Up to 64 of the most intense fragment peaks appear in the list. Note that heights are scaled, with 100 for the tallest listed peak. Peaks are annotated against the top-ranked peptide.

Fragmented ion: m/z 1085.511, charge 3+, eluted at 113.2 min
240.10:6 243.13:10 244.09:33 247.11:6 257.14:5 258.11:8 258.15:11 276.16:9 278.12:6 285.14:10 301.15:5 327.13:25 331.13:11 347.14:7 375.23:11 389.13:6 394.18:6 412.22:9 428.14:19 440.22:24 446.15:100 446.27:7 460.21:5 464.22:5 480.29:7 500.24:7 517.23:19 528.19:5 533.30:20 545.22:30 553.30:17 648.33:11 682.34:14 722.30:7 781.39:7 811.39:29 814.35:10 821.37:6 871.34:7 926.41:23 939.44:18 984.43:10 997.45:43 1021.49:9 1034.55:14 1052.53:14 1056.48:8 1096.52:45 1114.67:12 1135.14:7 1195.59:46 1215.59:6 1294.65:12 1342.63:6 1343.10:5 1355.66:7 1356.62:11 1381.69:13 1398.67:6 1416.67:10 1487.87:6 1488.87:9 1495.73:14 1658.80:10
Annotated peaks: 276.16 -> y2 +EK; 375.23 -> y3 +V; 446.27 -> y4 +A; 533.30 -> y5 +S; 648.33 -> y6 +D; 811.39 -> y7 +Y; 926.41 -> y8 +D; 997.45 -> y9 +A; 1096.52 -> y10 +V; 1195.59 -> y11 +V; 1294.65 -> y12 +V; 1381.69 -> y13 +S; 1495.73 -> y14 +N; 1658.80 -> y15 +Y; 1355.66 -> y24++; 244.09 -> b2 +(+57.02)-AD; 331.13 -> b3 +S; 446.15 -> b4 +D; 545.22 -> b5 +V; 871.34 -> b8 +PND; 984.43 -> b9 +I; 258.15 -> y2-H2O; 682.34 -> y13-H2O++; 428.14 -> b4-H2O; 517.23 -> a5; 240.10 -> int. EQ-H2O; 243.13 -> int. LE; 258.11 -> int. EQ; 278.12 -> int. YN; 301.15 -> int. NSV; 327.13 -> int. PND; 440.22 -> int. PNDI; 500.24 -> int. LEEQ; 553.30 -> int. PNDIL
Best candidate: (+57.02)-ADSDVPNDILEEQLYNSVVVADYDSAVEK
Estimated confidence: 70%
Not ruled out: AD(+57.02)SDVPNDILEEQLYNSVVVADYDSAVEK, 5%; none of these, 25%
Too few site-determining ions to place the modification firmly.

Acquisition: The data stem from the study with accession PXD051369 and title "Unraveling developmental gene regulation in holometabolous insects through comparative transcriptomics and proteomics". Taxonomy: Bombyx mori. Conditions of this sample: material: whole animal; time: pupa, day 3 post-pupation; stage: pupa. Proteins were digested with trypsin. Acquired on Orbitrap Exploris 480 with HCD.